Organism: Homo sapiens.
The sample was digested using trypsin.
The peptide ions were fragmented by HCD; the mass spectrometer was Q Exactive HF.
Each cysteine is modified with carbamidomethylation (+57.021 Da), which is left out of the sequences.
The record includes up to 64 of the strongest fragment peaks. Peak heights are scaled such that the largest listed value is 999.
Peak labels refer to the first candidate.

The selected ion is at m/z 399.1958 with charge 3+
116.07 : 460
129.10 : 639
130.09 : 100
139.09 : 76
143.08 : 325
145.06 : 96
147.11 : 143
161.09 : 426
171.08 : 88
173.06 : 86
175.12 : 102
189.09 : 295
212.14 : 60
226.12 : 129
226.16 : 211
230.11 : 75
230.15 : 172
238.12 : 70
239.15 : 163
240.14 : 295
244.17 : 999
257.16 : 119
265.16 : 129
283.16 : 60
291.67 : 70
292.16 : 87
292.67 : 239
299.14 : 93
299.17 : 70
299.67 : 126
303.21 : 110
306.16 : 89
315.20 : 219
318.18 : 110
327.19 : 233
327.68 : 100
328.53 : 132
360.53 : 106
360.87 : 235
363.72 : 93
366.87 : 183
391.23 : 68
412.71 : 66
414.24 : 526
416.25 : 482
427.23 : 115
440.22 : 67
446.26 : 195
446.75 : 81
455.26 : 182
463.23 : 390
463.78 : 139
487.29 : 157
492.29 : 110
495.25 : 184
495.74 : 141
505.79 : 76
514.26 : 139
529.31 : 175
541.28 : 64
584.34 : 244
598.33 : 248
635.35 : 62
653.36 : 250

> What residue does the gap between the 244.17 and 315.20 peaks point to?
Difference 71.03, in line with alanine (A) (residue mass 71.04).

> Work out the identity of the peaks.
147.11 = y1+; 244.17 = y2+; 315.20 = y3+; 416.25 = y4+; 487.29 = y5+; 584.34 = y6+; 292.67 = y6++; 440.22 = y8++; 189.09 = b2+; 129.10 = y1-H2O+; 130.09 = y1-NH3+; 226.16 = y2-H2O+; 653.36 = y7-H3PO4+; 327.19 = y7-H3PO4++; 391.23 = y8-H3PO4++; 455.26 = y9-H3PO4++; 495.25 = y9-H2O++; 495.74 = y9-NH3++; 505.79 = y10-H3PO4++; 171.08 = b2-H2O+; 299.14 = b3-H2O+; 427.23 = b4-H2O+; 514.26 = b5-H3PO4+; 306.16 = b6-H3PO4++; 161.09 = a2+; 230.11 = int. TQ; 257.16 = int. QK

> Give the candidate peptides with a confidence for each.
  STQKS[+79.9663]PATAPK | 99%

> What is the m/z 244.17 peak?
Assignment for m/z 244.17: y2+, i.e. the last 2 residues (PK), charge 1+.